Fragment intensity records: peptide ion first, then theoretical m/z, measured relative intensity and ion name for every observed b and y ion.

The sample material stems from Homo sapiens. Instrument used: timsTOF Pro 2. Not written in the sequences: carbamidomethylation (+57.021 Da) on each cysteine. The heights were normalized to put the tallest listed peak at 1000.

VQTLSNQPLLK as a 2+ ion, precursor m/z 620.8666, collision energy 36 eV
228.134[384] b2
260.197[170] y2
329.182[401] b3
373.281[261] y3
442.266[153] b4
470.334[457] y4
598.392[244] y5
643.341[173] b6
712.435[440] y6
771.400[151] b7
799.467[369] y7
868.452[26] b8
912.551[307] y8
1013.599[1000] y9
1141.658[148] y10

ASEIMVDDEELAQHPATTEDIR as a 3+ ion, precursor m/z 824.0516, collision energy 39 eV
288.119[173] b3
288.203[166] y2
401.203[162] b4
403.206[120] y7^2+
403.230[120] y3
520.262[213] y9^2+
532.244[210] b5
532.273[176] y4
584.291[143] y10^2+
619.810[268] y11^2+
631.312[145] b6
633.320[41] y5
676.352[265] y12^2+
734.368[136] y6
740.873[198] y13^2+
746.339[86] b7
805.394[210] y14^2+
805.405[104] y7
833.375[16] b15^2+
861.366[99] b8
862.908[173] y15^2+
868.893[164] b16^2+
902.458[407] y8
920.421[884] y16^2+
969.941[446] b18^2+
969.956[1000] y17^2+
990.408[101] b9
1035.476[792] y18^2+
1039.517[293] y9
1092.018[370] y19^2+
1148.518[113] b21^2+
1156.539[130] y20^2+
1167.575[129] y10
1200.055[95] y21^2+
1232.535[109] b11
1238.612[152] y11
1351.696[18] y12

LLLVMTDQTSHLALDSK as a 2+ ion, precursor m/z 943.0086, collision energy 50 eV
227.175[675] b2
340.259[812] b3
462.256[850] y4
570.368[1000] b5
971.516[488] y9
1099.574[413] y10
1315.649[925] y12
1352.724[112] b12
1446.689[900] y13

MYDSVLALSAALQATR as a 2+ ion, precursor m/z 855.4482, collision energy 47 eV
295.111[247] b2
410.138[266] b3
475.262[228] y4
497.170[240] b4
588.346[174] y5
596.238[329] b5
659.383[446] y6
709.323[189] b6
730.421[201] y7
780.360[102] b7
817.453[1000] y8
893.444[104] b8
930.537[249] y9
1001.574[690] y10
1114.658[857] y11
1213.726[145] y12
1300.758[286] y13
1415.785[140] y14

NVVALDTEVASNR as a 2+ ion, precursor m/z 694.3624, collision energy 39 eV
214.119[271] b2
313.187[203] b3
376.194[344] y3
384.224[129] b4
447.231[147] y4
546.299[244] y5
675.342[212] y6
713.383[250] b7
776.390[482] y7
842.425[162] b8
891.417[1000] y8
941.494[115] b9
1004.501[703] y9
1075.538[815] y10
1174.606[241] y11

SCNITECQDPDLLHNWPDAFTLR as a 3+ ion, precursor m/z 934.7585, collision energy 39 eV
248.070[255] b2
362.113[327] b3
475.197[245] b4
576.245[173] b5
607.356[403] y5
685.354[295] y11^2+
705.287[306] b6
722.383[317] y6
819.436[482] y7
847.936[417] y14^2+
865.318[234] b7
905.450[237] y15^2+
969.479[266] y16^2+
993.376[162] b8
1005.515[180] y8
1049.494[237] y17^2+
1098.460[173] b18^2+
1108.403[342] b9
1114.016[259] y18^2+
1119.558[219] y9
1133.978[255] b19^2+
1164.539[1000] y19^2+
1221.081[363] y20^2+
1256.617[255] y10
1258.036[281] b21^2+
1278.103[212] y21^2+

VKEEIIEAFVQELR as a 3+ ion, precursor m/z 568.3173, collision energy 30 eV
273.156[348] y4^2+
288.203[384] y2
322.690[181] y5^2+
357.213[284] b3
396.224[193] y6^2+
417.246[117] y3
421.237[225] b7^2+
431.743[239] y7^2+
456.755[201] b8^2+
486.256[348] b4
530.290[193] b9^2+
545.304[891] y4
599.340[310] b5
644.373[813] y5
712.424[569] b6
791.441[296] y6
802.438[105] y13^2+
841.467[573] b7
862.478[545] y7
912.504[1000] b8
991.521[513] y8
1059.572[384] b9
1104.605[137] y9
1158.641[187] b10
1217.689[115] y10

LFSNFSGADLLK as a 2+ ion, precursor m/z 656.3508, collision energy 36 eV
260.197[302] y2
261.160[182] b2
348.192[128] b3
373.281[377] y3
462.235[152] b4
488.308[270] y4
559.345[179] y5
609.303[249] b5
616.366[305] y6
703.398[1000] y7
850.467[297] y8
939.421[128] b9
964.510[243] y9
1051.542[345] y10
1052.505[126] b10
1165.589[123] b11
1198.610[230] y11

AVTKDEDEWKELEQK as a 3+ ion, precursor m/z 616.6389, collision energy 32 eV
258.145[219] b5^2+
275.171[479] y2
387.721[255] y6^2+
404.214[198] y3
480.761[262] y7^2+
515.282[209] b5
517.298[267] y4
545.282[438] y8^2+
602.796[264] y9^2+
644.325[193] b6
646.341[655] y5
666.309[322] b11^2+
667.317[131] y10^2+
722.851[219] b12^2+
724.831[229] y11^2+
759.352[345] b7
774.436[457] y6
787.373[707] b13^2+
788.878[236] y12^2+
839.402[1000] y13^2+
851.402[295] b14^2+
888.395[293] b8
888.936[274] y14^2+
960.515[238] y7
1074.474[421] b9
1089.557[262] y8
1202.569[155] b10
1204.584[190] y9
1331.611[119] b11
1333.627[195] y10
1448.654[95] y11

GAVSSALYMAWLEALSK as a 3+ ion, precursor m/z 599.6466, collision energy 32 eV
315.166[589] b4
418.266[459] y4
459.258[222] y8^2+
473.235[481] b6
524.778[632] y9^2+
547.309[524] y5
586.320[195] b7
660.393[1000] y6
749.383[579] b8
846.472[805] y7
880.423[341] b9
917.509[276] y8
951.460[200] b10
1048.550[260] y9
1211.613[178] y10

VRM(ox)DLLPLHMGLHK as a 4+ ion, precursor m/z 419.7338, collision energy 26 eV
403.212[271] b3
418.234[384] y7^2+
466.760[649] y8^2+
477.776[1000] b8^2+
518.239[656] b4
523.302[490] y9^2+
585.318[643] y5
631.323[358] b5
722.377[583] y6
835.461[318] y7

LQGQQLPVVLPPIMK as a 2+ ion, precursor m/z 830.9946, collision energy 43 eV
242.150[484] b2
299.171[875] b3
427.230[648] b4
488.290[742] y4
555.289[1000] b5
585.343[859] y5
668.373[648] b6
698.427[531] y6
765.425[336] b7
797.495[664] y7
864.494[289] b8
963.562[414] b9
993.617[836] y9
1076.646[273] b10
1106.701[359] y10
1234.759[211] y11

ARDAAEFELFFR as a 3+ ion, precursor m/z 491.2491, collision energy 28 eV
307.648[403] b6^2+
322.187[371] y2
414.210[223] b4
469.256[434] y3
485.247[450] b5
582.340[773] y4
614.289[1000] b6
711.382[670] y5
761.358[352] b7
858.451[261] y6
890.400[245] b8
1003.484[31] b9